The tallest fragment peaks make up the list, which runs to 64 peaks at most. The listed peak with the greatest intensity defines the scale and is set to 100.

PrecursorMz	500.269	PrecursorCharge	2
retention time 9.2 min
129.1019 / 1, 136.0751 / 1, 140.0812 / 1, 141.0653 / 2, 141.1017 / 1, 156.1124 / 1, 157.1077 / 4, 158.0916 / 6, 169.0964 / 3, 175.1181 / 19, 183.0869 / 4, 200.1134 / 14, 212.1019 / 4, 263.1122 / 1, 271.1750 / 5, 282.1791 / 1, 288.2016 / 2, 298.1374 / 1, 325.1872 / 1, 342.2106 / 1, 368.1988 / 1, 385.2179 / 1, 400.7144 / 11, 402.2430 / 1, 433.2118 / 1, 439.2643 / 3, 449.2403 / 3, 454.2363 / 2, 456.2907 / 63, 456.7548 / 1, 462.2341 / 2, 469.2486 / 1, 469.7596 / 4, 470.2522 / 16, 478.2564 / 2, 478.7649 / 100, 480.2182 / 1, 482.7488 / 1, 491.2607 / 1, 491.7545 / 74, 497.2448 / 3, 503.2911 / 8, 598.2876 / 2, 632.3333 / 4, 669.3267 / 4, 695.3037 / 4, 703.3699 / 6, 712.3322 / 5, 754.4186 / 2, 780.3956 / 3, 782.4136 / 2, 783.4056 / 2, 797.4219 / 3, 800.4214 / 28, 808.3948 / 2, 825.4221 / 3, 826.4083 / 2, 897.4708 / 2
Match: [+43.0058]-RPAETNLR - high
Mods: carbamylation on the N-terminus
Monoisotopic mass: 998.5257 Da
Taxon: Homo sapiens
Measured neutral mass: 998.523 Da
Labelled peaks:
  141.1017 int. PA-CO
  157.1077 y1-H2O
  158.0916 y1-NH3
  169.0964 int. PA
  175.1181 y1
  200.1134 b1
  271.1750 y2-NH3
  288.2016 y2
  298.1374 int. PAE
  368.1988 b3
  385.2179 y3-NH3
  400.7144 y7^2+
  402.2430 y3
  469.2486 a4
  480.2182 b4-NH3
  491.2607 parent-H2O^2+
  491.7545 parent-NH3^2+
  497.2448 b4
  503.2911 y4
  598.2876 b5
  632.3333 y5
  695.3037 b6-NH3
  703.3699 y6
  712.3322 b6
  782.4136 y7-H2O
  797.4219 a7
  800.4214 y7
  808.3948 b7-NH3
  825.4221 b7

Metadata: Organism: Homo sapiens. Digestion protease: trypsin. Fragmentation method: HCD.